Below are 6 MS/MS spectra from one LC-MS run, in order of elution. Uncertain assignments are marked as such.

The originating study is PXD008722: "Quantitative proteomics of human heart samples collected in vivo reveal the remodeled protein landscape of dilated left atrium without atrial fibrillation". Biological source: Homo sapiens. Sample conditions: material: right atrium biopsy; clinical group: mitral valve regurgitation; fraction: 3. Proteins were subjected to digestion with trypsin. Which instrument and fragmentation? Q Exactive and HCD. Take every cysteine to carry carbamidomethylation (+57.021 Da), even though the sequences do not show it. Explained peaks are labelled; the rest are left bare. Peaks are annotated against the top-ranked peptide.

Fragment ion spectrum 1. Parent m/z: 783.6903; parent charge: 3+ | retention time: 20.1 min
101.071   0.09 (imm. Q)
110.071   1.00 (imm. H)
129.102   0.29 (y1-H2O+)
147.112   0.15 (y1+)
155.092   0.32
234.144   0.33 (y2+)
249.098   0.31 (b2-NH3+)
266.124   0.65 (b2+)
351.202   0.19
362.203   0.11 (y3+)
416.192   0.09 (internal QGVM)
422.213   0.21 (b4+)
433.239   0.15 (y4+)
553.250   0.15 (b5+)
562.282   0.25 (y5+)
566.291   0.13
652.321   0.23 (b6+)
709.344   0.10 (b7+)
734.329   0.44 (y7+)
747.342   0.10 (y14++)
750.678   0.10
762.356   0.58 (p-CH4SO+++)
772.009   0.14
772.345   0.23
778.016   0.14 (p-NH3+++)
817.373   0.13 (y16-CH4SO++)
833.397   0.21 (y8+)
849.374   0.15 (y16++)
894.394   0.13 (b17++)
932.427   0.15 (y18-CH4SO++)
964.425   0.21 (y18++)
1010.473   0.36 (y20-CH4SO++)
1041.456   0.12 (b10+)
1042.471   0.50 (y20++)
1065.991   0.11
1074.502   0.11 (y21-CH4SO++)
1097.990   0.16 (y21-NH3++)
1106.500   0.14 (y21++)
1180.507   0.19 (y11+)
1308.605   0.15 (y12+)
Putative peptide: HQGVMVGM(+15.99)GQKD(-18.01)SYVGDEAQSK, 75%; else HQGVMVGM(+15.99)GQKDS(-18.01)YVGDEAQSK, 15%
These differ only in where the modification sits.

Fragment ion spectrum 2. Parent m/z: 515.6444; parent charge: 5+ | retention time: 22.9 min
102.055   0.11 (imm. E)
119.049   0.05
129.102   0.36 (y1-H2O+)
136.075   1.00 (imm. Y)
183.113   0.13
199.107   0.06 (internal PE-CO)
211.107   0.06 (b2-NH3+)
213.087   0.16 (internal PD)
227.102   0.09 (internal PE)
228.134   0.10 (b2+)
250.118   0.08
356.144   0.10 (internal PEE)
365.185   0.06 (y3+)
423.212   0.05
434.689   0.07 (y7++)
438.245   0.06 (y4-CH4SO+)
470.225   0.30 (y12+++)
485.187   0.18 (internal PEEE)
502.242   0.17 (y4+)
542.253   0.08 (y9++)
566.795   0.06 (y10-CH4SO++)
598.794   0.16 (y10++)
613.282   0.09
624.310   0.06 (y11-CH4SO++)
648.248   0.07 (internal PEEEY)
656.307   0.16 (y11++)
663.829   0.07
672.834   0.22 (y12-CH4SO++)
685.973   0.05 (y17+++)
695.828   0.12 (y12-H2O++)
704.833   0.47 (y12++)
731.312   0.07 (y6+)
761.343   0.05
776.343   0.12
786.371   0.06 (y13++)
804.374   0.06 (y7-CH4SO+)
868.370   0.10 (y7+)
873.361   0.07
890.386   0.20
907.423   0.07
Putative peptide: LNYKPEEEYPDLSKHNN(+0.98)HM(+15.99)AK, 70%; else LNYKPEEEYPDLSKHN(+0.98)NHM(+15.99)AK, 30%
These differ only in where the modification sits.

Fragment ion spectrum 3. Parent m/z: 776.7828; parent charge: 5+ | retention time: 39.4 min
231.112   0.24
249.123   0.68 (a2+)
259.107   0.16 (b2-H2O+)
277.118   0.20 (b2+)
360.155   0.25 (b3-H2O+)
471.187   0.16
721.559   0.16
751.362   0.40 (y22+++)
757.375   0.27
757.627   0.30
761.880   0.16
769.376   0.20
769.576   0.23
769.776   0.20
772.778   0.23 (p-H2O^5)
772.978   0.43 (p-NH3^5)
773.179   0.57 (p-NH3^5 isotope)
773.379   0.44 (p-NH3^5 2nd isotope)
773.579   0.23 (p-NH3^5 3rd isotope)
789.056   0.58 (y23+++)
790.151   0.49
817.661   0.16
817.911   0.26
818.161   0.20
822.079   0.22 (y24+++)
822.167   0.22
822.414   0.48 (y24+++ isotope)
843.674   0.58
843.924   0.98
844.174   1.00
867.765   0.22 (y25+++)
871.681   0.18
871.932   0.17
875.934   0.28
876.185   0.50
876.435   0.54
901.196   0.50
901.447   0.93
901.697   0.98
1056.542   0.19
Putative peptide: EFTESQLQEGKHVIGLQMGSNRGASQAGMTGYGRPR with an M+2 precursor, 60%

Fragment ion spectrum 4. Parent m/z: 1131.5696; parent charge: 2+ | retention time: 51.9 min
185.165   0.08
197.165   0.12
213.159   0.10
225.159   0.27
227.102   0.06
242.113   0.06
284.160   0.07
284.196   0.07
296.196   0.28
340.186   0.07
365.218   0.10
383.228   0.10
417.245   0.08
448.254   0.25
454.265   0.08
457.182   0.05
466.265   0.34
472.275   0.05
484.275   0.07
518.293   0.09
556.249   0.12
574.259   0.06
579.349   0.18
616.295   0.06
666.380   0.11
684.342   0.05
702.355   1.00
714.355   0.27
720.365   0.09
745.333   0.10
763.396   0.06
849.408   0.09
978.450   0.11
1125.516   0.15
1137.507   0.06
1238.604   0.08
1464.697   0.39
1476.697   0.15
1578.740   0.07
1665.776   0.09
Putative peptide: no reliable match

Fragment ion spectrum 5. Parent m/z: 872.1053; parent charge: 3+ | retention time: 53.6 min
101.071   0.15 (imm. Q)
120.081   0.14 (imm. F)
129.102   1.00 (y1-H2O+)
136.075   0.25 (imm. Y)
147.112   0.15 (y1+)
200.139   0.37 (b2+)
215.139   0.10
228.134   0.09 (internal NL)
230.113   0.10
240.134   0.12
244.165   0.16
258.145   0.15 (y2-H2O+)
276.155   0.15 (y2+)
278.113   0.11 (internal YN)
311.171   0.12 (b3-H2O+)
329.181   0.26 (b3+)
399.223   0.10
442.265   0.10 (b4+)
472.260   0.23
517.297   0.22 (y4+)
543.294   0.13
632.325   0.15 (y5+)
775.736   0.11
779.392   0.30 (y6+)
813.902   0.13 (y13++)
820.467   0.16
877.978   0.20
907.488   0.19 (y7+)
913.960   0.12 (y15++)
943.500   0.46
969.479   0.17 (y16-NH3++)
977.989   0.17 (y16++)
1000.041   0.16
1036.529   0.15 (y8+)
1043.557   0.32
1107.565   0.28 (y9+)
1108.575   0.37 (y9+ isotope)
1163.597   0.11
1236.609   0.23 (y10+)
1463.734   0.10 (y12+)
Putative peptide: AKELW(+31.99)QSIYNLEAEKFDLQEK, 90%
Formula: C118H180N28O39; Share of listed intensity explained: 69%; Bonds covered: 16 of 20; Residues whose order the peaks leave open: A1-K2, S7-I8, N10-L11, L18-Q19

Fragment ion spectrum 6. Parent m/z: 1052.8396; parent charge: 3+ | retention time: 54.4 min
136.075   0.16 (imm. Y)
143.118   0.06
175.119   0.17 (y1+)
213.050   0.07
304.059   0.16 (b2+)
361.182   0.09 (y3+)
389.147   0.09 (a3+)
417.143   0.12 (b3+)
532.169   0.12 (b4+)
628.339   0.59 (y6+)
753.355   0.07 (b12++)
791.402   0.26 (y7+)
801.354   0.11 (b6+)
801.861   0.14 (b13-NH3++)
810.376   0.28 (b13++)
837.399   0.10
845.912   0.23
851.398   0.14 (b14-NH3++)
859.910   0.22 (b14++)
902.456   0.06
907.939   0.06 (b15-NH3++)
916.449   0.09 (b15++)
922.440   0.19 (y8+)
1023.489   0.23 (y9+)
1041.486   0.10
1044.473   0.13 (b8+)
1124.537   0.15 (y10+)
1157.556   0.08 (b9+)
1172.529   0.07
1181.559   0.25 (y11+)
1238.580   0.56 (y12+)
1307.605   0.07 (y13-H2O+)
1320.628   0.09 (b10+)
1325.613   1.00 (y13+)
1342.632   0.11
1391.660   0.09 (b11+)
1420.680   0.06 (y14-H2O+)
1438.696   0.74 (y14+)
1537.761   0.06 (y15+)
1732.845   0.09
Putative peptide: (+27.99)-CDIDIRKDLYANNVLSGGTTMYPGIADR, 90%
Formula: C134H214N38O46S2; Share of listed intensity explained: 88%; Bonds covered: 21 of 27; Residues whose order the peaks leave open: C1-D2, I5-R6, K7-D8, P23-I25, A26-D27